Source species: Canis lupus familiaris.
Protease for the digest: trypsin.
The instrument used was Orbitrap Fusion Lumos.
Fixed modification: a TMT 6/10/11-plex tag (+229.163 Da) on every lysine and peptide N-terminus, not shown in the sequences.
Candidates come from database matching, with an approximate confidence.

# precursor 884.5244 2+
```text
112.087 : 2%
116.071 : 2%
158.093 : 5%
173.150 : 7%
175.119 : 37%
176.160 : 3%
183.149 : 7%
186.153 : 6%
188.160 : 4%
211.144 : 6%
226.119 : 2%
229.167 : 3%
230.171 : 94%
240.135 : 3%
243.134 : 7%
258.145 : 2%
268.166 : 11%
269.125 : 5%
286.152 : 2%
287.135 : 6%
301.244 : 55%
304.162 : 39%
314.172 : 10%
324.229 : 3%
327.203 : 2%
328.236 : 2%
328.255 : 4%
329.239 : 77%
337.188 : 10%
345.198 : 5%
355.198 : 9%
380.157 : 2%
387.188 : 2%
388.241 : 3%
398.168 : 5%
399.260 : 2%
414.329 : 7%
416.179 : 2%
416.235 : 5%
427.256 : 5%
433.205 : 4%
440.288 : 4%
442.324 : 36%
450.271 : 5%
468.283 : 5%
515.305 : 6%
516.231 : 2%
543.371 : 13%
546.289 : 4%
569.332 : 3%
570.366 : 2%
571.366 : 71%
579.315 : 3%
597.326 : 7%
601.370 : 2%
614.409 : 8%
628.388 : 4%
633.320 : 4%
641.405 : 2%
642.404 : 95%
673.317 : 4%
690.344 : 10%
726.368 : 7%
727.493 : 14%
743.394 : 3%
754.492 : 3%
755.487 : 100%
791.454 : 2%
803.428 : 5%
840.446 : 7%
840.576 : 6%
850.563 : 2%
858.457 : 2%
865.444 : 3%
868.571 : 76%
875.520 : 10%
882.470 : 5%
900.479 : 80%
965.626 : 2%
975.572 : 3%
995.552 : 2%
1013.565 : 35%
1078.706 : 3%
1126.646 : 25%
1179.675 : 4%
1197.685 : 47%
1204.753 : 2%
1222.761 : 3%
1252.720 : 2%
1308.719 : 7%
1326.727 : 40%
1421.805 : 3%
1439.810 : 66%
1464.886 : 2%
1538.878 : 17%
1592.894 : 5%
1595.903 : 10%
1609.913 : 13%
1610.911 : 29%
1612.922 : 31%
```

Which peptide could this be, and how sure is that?
VLEALLPLGSLEER
Confidence: 99%

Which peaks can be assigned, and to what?
112.09 Imm-R-NH3, 158.09 y1-NH3, 175.12 y1, 183.15 internal LP-CO, 211.14 internal LP, 230.17 tag ion, 240.14 internal LGS-H2O, 243.13 internal LE, 258.15 internal LGS, 268.17 internal PLG, 286.15 y2-H2O, 287.14 y2-NH3, 301.24 a1, 304.16 y2, 314.17 internal LEA, 324.23 internal LLP, 329.24 b1, 355.20 internal PLGS, 387.19 internal GSLE, 414.33 a2, 416.18 y3-NH3, 427.26 internal LEAL, 433.21 y3, 442.32 b2, 468.28 internal PLGSL, 543.37 a3, 546.29 y4, 571.37 b3, 597.33 internal PLGSLE, 614.41 a4, 633.32 y5, 642.40 b4, 673.32 y6-NH3, 690.34 y6, 727.49 a5, 755.49 b5, 803.43 y7, 840.58 a6, 850.56 b6-H2O, 868.57 b6, 875.52 prec-H2O^2, 882.47 y8-H2O, 900.48 y8, 965.63 b7, 995.55 y9-H2O, 1013.57 y9, 1078.71 b8, 1126.65 y10, 1179.68 y11-H2O, 1197.69 y11, 1204.75 b10-H2O, 1222.76 b10, 1308.72 y12-H2O, 1326.73 y12, 1421.81 y13-H2O, 1439.81 y13, 1464.89 b12

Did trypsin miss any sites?
No site was missed.

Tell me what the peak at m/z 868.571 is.
mz=868.571; ion=b6; description=the first 6 residues (VLEALL), charge 1+

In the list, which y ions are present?
y1, y2, y3, y4, y5, y6, y7, y8, y9, y10, y11, y12 and y13.